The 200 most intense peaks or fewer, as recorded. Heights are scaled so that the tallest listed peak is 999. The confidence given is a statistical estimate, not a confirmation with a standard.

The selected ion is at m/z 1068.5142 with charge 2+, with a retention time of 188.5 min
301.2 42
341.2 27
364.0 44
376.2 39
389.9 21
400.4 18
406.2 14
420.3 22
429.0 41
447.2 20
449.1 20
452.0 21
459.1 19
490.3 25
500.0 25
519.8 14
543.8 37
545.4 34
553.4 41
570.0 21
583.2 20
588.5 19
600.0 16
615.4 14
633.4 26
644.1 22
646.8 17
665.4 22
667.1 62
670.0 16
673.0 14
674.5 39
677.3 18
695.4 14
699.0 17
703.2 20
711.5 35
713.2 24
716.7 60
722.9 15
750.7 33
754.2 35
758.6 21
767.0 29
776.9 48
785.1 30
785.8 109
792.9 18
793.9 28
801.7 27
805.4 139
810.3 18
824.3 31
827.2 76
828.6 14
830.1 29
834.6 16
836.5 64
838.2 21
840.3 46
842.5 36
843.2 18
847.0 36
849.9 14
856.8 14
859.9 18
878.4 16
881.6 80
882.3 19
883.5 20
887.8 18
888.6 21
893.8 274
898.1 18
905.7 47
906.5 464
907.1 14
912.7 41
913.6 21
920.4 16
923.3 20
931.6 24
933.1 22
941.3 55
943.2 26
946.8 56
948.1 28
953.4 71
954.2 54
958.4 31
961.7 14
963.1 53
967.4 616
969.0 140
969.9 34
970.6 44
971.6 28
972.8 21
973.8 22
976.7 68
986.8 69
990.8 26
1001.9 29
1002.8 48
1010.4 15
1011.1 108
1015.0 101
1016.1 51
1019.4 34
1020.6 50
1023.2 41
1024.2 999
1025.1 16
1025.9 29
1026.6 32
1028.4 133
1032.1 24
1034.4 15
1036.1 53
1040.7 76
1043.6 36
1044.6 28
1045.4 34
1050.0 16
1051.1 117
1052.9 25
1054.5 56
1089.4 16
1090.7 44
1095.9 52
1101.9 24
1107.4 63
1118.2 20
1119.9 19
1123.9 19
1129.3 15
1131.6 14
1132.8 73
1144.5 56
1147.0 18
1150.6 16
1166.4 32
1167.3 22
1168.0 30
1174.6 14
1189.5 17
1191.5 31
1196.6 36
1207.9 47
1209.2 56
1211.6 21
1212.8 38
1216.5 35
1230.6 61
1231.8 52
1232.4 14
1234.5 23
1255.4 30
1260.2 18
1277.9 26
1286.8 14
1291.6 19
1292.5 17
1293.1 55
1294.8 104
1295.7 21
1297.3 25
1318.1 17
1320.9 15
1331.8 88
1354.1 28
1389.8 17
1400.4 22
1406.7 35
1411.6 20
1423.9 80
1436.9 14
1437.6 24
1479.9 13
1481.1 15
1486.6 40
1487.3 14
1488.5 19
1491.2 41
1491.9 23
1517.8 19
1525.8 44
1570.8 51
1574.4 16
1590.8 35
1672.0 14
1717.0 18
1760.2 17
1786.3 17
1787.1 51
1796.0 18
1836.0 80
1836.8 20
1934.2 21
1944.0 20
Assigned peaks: y7 = 842.5, y8 +Q = 970.6, y10 +PY = 1230.6, y11 +T = 1331.8, y15 = 1836.0, b1 +(tmt)-A = 301.2, b3 +PF = 545.4, b4 +E = 674.5, b5 +M = 805.4, b6 +T = 906.5, b9 +PYQ = 1294.8, b10 +E = 1423.9, b11 +F = 1570.8, b13 +TD = 1787.1, b14 +F = 1934.2, y10-H2O = 1212.8, b6-H2O = 888.6, y8+i = 971.6, y10+i = 1231.8, b9+i = 1295.7
Potential peptides:
- (tmt)-APFEMTPYQEFTDFLA (prob. 99%)
Theoretical neutral mass: 2135.0124 Da
Error: +0.7 ppm
Explained intensity: 17%
Cleavages seen: 11 of 15
Protein's organism: Paratrimastix pyriformis
Measured neutral mass: 2135.014 Da

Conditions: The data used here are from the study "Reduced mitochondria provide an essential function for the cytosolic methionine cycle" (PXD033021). The specimen is from Paratrimastix pyriformis. enzyme=trypsin. Fragmentation by CID; spectra measured on Orbitrap Fusion. Expect fragment mass errors of up to 0.5 m/z.